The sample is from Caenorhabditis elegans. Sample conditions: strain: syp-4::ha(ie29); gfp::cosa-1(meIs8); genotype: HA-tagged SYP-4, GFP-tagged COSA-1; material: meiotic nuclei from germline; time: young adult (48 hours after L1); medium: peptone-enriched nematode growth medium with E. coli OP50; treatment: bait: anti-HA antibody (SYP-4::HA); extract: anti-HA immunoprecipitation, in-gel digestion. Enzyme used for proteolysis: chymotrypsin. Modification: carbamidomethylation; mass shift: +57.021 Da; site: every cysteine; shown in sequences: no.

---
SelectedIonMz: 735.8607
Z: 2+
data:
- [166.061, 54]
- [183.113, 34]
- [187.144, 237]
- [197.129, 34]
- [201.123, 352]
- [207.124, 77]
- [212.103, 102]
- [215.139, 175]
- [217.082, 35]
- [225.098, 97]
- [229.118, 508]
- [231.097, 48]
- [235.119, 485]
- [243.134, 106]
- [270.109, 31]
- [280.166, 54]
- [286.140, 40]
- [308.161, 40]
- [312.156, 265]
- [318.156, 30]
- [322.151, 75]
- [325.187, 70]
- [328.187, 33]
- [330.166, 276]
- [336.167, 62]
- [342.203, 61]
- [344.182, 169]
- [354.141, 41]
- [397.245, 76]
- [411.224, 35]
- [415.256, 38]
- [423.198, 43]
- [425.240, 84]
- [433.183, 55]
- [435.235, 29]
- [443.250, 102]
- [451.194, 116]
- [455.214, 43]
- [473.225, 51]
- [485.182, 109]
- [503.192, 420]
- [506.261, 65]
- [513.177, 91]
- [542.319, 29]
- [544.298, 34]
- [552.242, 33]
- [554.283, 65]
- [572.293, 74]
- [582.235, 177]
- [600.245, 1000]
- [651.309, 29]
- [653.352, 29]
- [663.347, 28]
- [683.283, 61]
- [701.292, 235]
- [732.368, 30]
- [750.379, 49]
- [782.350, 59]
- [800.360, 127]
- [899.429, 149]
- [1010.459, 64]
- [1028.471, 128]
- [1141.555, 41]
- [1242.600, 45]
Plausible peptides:
#1 VETLEVVTPHSEM: 99%
Formula: C63H103N15O23S
Theoretical neutral mass: 1469.7072 Da
Precursor mass error: -0.2 ppm
Matched intensity: 88%
Bond coverage: 8 of 12
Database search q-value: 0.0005
Protein: Probable rRNA-processing protein EBP2 homolog (C18A3.3, Q09958)
Position in protein: 106-118
Organism: Caenorhabditis elegans
Neutral mass: 1469.707 Da
Residues whose order the peaks leave open: V1-E2, H10-M13
Peak labels:
503.192: y4+
600.245: y5+
701.292: y6+
800.360: y7+
899.429: y8+
1028.471: y9+
1141.555: y10+
1242.600: y11+
229.118: b2+
330.166: b3+
443.250: b4+
572.293: b5+
485.182: y4-H2O+
582.235: y5-H2O+
683.283: y6-H2O+
782.350: y7-H2O+
1010.459: y9-H2O+
312.156: b3-H2O+
425.240: b4-H2O+
554.283: b5-H2O+
653.352: b6-H2O+
544.298: b10-H2O++
201.123: a2+
415.256: a4+
187.144: internal-TL-CO
197.129: internal-TL-H2O
207.124: internal-PH-CO
215.139: internal-TL
217.082: internal-SE
225.098: internal-HS
231.097: internal-ET
235.119: internal-PH
243.134: internal-LE
318.156: internal-TPH-H2O
322.151: internal-PHS
328.187: internal-EVV
336.167: internal-TPH
342.203: internal-LEV
344.182: internal-ETL
354.141: internal-HSE
397.245: internal-VVTP
423.198: internal-TPHS
435.235: internal-VTPH
451.194: internal-PHSE
473.225: internal-ETLE